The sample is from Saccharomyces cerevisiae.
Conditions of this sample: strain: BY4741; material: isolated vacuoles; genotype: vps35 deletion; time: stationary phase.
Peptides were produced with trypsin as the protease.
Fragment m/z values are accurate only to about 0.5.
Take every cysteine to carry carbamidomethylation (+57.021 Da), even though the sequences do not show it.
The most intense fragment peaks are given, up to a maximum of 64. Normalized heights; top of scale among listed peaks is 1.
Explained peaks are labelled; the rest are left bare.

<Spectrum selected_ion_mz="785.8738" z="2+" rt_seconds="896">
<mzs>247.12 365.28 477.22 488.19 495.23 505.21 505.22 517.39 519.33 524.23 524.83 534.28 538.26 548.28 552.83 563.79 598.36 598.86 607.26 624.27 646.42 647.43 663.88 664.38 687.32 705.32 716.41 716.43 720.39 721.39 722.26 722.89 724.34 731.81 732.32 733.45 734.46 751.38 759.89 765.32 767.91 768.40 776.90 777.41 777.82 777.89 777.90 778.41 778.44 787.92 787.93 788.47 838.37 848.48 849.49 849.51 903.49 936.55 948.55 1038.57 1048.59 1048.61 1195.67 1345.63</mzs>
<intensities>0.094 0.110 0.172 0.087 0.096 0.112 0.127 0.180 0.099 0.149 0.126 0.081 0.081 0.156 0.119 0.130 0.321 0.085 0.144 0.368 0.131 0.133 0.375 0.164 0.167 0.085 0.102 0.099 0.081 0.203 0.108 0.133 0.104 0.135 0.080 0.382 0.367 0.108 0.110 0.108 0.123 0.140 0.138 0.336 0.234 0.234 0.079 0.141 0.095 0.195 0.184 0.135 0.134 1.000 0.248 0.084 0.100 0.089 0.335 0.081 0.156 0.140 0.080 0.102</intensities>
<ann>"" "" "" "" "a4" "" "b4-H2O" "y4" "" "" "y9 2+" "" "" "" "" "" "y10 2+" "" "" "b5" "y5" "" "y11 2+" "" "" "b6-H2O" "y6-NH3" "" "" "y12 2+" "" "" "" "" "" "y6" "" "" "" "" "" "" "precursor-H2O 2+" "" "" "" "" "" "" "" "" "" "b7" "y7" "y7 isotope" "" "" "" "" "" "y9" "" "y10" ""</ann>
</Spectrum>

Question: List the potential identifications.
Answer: EDMFTVDSETLRK (prob. 99%)

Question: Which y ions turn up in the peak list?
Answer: y4, y5, y6, y7, y9, y10, y11 and y12.

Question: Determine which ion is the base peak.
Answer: That peak, m/z 848.48, is y7: the last 7 residues (DSETLRK), charge 1+.

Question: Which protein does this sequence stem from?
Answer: Hexokinase-1 (HXK1, P04806), residues 31 to 43.